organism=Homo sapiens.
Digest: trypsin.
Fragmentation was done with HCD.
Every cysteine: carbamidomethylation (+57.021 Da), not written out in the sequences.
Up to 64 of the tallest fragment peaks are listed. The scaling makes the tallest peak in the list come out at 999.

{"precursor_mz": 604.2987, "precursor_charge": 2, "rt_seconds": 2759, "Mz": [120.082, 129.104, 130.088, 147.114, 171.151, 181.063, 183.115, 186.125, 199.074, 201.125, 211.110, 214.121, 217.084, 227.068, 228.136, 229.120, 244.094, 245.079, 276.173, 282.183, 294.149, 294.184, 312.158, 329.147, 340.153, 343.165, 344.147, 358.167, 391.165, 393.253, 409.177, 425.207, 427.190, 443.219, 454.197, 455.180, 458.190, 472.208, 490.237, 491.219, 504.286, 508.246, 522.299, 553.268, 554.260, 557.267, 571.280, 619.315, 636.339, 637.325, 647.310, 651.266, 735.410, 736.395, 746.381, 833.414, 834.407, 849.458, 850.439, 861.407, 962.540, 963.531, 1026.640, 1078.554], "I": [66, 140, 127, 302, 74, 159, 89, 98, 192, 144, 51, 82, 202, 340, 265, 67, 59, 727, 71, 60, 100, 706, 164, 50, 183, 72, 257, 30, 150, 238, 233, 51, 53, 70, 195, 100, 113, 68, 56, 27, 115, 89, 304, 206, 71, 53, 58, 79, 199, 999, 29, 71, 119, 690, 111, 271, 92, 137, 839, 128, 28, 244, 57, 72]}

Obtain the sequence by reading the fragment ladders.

In neutral form, the 2+ precursor at m/z 604.2987 has a mass of 1206.583 Da.

y series, read from the C-terminus, starting from water plus a proton (19.018):
y1 147.114: +128.096 = K
y2 294.184: +147.070 = F
y3 393.253: +99.069 = V
y4 522.299: +129.046 = E
y5 637.325: +115.026 = perhaps D
y6 736.395: +99.070 = V
y7 850.439: +114.044 = N
y8 963.531: +113.092 = L/I
y9 1078.554: +115.023 = D
Taking the last y ion from MH+ leaves 129.04 = E

b ladder, read from the N-terminal end, beginning with a proton (1.007):
b2 245.079: +244.072 = a mass that would fit D + E, or M(+15.99) + P
b3 358.167: +113.088 = L/I
b4 472.208: +114.041 = N
b5 571.280: +99.072 = V

Reading, N- to C-terminus: EDLNV(115.026 Da)EVFK (unresolved stretches are given as masses). Read L as L or I.

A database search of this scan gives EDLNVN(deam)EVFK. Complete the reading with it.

N(deam) weighs 115.027, for the gap of 115.026.
The whole peptide comes to 1206.577 Da, against 1206.583 measured.

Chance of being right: 0.99
Fragment ions:
mz,ion
120.082,F immonium
129.104,y1-H2O
130.088,y1-NH3
147.114,y1
186.125,NV-CO internal
201.125,DL-CO internal
214.121,NV internal
217.084,a2
227.068,b2-H2O
228.136,LN internal
229.120,DL internal
245.079,b2
276.173,y2-H2O
294.184,y2
329.147,NVN(deam) internal
340.153,b3-H2O
343.165,DLN internal
344.147,VN(deam)E internal
358.167,b3
393.253,y3
443.219,VN(deam)EV internal
454.197,b4-H2O
455.180,b4-NH3
458.190,NVN(deam)E internal
472.208,b4
491.219,N(deam)EVF internal
504.286,y4-H2O
522.299,y4
553.268,b5-H2O
571.280,b5
619.315,y5-H2O
637.325,y5
736.395,y6
833.414,y7-NH3
850.439,y7
963.531,y8
1078.554,y9